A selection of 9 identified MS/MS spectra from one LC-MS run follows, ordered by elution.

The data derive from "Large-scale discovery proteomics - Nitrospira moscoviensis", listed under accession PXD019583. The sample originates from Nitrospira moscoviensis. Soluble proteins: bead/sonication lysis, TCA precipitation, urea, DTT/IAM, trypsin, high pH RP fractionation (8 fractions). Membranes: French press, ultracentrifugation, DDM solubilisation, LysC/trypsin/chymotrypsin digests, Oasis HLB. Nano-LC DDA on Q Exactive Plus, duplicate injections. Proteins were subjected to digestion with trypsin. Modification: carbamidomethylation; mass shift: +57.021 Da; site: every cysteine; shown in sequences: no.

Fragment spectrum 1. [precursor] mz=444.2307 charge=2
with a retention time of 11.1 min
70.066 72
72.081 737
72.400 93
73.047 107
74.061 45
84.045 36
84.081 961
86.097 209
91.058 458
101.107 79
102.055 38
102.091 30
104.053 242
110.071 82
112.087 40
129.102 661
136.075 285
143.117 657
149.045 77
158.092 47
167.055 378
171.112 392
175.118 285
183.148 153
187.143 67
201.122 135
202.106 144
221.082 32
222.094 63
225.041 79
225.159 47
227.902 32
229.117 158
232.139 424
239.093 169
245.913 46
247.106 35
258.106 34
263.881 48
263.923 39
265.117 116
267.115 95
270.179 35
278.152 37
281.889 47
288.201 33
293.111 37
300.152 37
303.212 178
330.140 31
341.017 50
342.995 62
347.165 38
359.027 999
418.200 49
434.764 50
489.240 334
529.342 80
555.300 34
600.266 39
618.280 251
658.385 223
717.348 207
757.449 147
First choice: AVVEAADGR (99%)
Error: -4.5 ppm
Cleavages seen: 7 of 8
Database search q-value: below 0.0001
Source protein: Bifunctional protein GlmU (glmU, A0A0K2GFU2)
Location: 72-80
Species: Nitrospira moscoviensis
Order not fixed by the main ion series: A1-V2
Annotation:
72.081	imm. V
143.117	a2
232.139	y2
171.112	b2
489.240	y5
175.118	y1
618.280	y6
717.348	y7
418.200	y4
158.092	y1-NH3
112.087	imm. R-NH3
600.266	y6-H2O
347.165	y3
102.055	imm. E
300.152	VEA internal
84.045	imm. E-H2O
270.179	b3
258.106	AAD internal
330.140	y3-NH3

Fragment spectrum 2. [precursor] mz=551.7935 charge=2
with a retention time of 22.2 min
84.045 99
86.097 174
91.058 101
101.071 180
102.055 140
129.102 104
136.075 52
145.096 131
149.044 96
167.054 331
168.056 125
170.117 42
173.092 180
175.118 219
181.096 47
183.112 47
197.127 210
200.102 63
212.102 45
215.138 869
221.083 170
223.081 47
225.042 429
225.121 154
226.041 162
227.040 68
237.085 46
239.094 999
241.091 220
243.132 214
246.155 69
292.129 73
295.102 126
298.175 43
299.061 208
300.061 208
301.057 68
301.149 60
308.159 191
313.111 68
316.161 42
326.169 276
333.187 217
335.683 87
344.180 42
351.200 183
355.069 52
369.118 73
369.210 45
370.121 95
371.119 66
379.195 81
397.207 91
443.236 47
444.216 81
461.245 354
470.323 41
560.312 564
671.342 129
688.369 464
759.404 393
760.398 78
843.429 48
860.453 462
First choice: ELTAQVQSAR (99%)
Error: -4.9 ppm
Cleavages seen: 8 of 9
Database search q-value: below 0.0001
Source protein: LysM domain-containing protein (NITMOv2_2298, A0A0K2GCW8)
Location: 83-92
Species: Nitrospira moscoviensis
Order not fixed by the main ion series: E1-L2
Annotation:
215.138	a2
560.312	y5
688.369	y6
860.453	y8
759.404	y7
461.245	y4
326.169	b3-H2O
175.118	y1
333.187	y3
243.132	b2
101.071	imm. Q
173.092	TA internal
86.097	imm. L/I
225.121	b2-H2O
102.055	a1
145.096	TA-CO internal
671.342	y6-NH3
84.045	imm. E-H2O
397.207	b4-H2O
335.683	y6-H2O^2+
444.216	y4-NH3
246.155	y2
200.102	AQ internal
301.149	TAQ internal
843.429	y8-NH3
443.236	y4-H2O
344.180	b3
316.161	y3-NH3

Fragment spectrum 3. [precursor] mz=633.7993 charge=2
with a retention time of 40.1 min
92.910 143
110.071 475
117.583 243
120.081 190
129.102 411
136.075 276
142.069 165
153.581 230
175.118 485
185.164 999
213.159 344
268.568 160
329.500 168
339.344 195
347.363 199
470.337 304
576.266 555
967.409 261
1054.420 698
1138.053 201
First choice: VLSDFEGAGTDR (90%)
Error: -3.7 ppm
Cleavages seen: 4 of 11
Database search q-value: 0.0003
Source protein: histidine kinase (NITMOv2_2503, A0A0K2GD94)
Location: 127-138
Species: Nitrospira moscoviensis
Order not fixed by the main ion series: V1-L2, D4-E6, G7-D11
Annotation:
185.164	a2
576.266	y6
175.118	y1
213.159	b2
967.409	y9
120.081	imm. F

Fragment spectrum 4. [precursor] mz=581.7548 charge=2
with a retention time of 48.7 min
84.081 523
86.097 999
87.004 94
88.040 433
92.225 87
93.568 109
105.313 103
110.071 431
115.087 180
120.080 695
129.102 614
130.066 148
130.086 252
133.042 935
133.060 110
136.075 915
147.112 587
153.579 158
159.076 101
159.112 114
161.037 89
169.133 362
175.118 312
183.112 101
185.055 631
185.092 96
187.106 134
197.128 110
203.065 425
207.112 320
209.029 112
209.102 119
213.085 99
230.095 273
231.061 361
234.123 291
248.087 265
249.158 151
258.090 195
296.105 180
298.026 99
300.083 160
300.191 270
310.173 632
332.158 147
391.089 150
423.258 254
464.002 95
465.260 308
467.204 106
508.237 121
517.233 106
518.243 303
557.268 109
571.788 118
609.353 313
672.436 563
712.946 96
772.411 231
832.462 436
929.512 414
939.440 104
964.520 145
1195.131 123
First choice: DDCYSVLYK (99%)
Error: -5.3 ppm
Cleavages seen: 6 of 8
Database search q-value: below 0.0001
Source protein: PIN domain-containing protein (NITMOv2_3173, A0A0K2GG26)
Location: 61-69
Species: Nitrospira moscoviensis
Order not fixed by the main ion series: S5-V6
Annotation:
86.097	imm. L/I
133.042	imm. C(cam)
136.075	imm. Y
310.173	y2
129.102	y1-H2O
147.112	y1
84.081	imm. K-NH3
88.040	a1
203.065	a2
231.061	b2
609.353	y5
300.191	SVL internal
423.258	y3
130.086	y1-NH3
772.411	y6
391.089	b3

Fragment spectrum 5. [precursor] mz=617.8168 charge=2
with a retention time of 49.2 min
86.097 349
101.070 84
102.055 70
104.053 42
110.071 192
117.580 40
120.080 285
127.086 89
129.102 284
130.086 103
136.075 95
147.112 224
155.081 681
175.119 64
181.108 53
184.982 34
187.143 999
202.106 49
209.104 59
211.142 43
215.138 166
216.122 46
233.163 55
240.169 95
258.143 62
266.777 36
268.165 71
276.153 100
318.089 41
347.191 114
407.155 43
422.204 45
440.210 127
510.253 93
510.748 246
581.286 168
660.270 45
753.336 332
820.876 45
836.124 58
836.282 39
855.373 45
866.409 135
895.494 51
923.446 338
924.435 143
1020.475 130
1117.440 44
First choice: TLPGIGDAYAEK (99%)
Error: -4.1 ppm
Cleavages seen: 8 of 11
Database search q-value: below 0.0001
Source protein: Helix-hairpin-helix domain-containing protein (NITMOv2_2227, A0A0K2GCG8)
Location: 54-65
Species: Nitrospira moscoviensis
Order not fixed by the main ion series: T1-L2, G4-I5, G6-D7
Annotation:
187.143	a2
155.081	PG internal
86.097	imm. L/I
923.446	y9
753.336	y7
129.102	y1-H2O
510.748	y10^2+
147.112	y1
581.286	y5
215.138	b2
440.210	PGIGD internal
347.191	y3
130.086	y1-NH3
276.153	y2
136.075	imm. Y
510.253	y4
127.086	PG-CO internal
268.165	LPG internal
102.055	imm. E
258.143	y2-H2O
211.142	LP internal
407.155	GDAY internal

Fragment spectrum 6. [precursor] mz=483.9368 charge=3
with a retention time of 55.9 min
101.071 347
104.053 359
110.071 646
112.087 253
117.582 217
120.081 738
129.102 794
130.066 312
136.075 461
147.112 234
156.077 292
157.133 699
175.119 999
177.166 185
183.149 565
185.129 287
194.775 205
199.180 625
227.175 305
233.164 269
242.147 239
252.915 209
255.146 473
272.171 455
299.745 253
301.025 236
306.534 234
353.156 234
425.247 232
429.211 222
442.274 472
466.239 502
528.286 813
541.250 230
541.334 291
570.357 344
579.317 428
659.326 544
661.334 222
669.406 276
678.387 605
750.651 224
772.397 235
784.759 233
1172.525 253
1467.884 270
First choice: SAHGILVLMGQAPR (99%)
Error: -2.5 ppm
Cleavages seen: 8 of 13
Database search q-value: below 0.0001
Source protein: PilZ domain-containing protein (NITMOv2_4104, A0A0K2GHT0)
Location: 75-88
Species: Nitrospira moscoviensis
Order not fixed by the main ion series: S1-G4, G10-A12
Annotation:
175.119	y1
528.286	y5
110.071	imm. H
678.387	b7
659.326	y6
466.239	b5
255.146	y2-NH3
272.171	y2
579.317	b6
104.053	imm. M
101.071	imm. Q
112.087	imm. R-NH3
353.156	b4

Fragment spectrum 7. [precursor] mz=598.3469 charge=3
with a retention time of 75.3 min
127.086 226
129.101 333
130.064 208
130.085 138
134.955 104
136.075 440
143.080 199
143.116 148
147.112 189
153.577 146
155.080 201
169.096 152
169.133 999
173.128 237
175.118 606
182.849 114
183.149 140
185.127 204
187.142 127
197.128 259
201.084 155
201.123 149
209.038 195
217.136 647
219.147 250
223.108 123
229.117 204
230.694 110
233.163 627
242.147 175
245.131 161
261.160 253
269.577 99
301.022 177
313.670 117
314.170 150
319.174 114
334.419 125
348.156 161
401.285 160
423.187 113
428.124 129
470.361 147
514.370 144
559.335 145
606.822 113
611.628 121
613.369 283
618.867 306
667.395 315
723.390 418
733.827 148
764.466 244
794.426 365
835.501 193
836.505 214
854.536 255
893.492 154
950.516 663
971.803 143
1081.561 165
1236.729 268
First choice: LFAAGPPADVLKPDILR (90%)
Error: -3.3 ppm
Cleavages seen: 7 of 16
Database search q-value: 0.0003
Source protein: Manganese transport system, ATPase component (mntB, A0A0K2G809)
Location: 224-240
Species: Nitrospira moscoviensis
Order not fixed by the main ion series: L1-F2, A3-G5, P7-V10, L11-K12, P13-D14
Annotation:
233.163	a2
175.118	y1
667.395	y12^2+
618.867	y11^2+
613.369	y5
1236.729	y11
854.536	y7
261.160	b2
401.285	y3

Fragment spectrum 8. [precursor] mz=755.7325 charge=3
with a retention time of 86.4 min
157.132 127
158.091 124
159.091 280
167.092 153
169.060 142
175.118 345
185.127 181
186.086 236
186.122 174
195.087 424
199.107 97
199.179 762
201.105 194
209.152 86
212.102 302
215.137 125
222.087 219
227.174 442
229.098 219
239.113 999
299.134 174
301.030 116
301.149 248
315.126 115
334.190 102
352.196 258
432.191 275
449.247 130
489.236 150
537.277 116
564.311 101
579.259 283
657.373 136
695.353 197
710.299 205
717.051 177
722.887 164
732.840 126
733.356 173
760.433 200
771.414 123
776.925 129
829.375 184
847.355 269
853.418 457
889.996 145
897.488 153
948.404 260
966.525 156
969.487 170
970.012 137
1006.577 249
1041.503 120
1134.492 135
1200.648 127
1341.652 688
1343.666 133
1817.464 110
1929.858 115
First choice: LITPNSLGKPDYIGTMEFLR (90%)
Error: -5.2 ppm
Cleavages seen: 7 of 19
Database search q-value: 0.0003
Source protein: VWFA domain-containing protein (NITMOv2_4068, A0A0K2GIM2)
Location: 199-218
Species: Nitrospira moscoviensis
Order not fixed by the main ion series: P4-K9, P10-I13, G14-T15, E17-L19
Annotation:
199.179	a2
1341.652	y11
853.418	y7
227.174	b2
175.118	y1
695.353	y5
299.134	PNS internal
969.487	y17^2+
776.925	b15-H2O^2+
158.091	y1-NH3
564.311	y4

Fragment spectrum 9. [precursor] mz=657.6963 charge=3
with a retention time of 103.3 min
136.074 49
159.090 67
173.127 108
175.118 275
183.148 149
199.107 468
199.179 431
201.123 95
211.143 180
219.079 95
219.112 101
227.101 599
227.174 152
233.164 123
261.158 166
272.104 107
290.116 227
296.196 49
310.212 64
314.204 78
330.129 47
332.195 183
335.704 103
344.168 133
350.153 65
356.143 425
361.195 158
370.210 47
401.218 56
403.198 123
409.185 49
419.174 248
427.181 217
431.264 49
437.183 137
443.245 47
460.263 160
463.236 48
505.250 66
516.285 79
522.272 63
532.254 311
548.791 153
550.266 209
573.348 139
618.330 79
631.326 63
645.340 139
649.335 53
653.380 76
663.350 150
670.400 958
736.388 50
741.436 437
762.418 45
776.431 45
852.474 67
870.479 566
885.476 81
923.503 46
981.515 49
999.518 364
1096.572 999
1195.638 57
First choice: LISMAFLVPEEAPLVWR (99%)
Error: -1.5 ppm
Cleavages seen: 14 of 16
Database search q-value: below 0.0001
Source protein: Iron-sulfur cluster carrier protein (mrp, A0A0K2GD16)
Location: 94-110
Species: Nitrospira moscoviensis
Order not fixed by the main ion series: M4-A5
Annotation:
1096.572	y9
670.400	y5
227.101	PE internal
870.479	y7
199.107	PE-CO internal
741.436	y6
199.179	a2
356.143	PEE internal
999.518	y8
175.118	y1
290.116	SMA internal
427.181	PEEA internal
332.195	AFL internal
211.143	PL internal
261.158	FL internal
460.263	y3
361.195	y2
548.791	y9^2+
227.174	b2
663.350	b6
183.148	PL-CO internal
573.348	y4
645.340	b6-H2O
437.183	SMAF internal
344.168	y2-NH3
403.198	ISMA internal
233.164	FL-CO internal
173.127	IS-CO internal
272.104	SMA-H2O internal
335.704	y5^2+
219.112	AF internal
219.079	SM internal
201.123	IS internal
516.285	b5
314.204	b3
653.380	y5-NH3
159.090	imm. W
852.474	y7-H2O
350.153	MAF internal
310.212	LVP internal
1195.638	y10
431.264	AFLV internal
296.196	b3-H2O
981.515	y8-H2O
463.236	MAFL internal
330.129	EEA internal
776.431	b7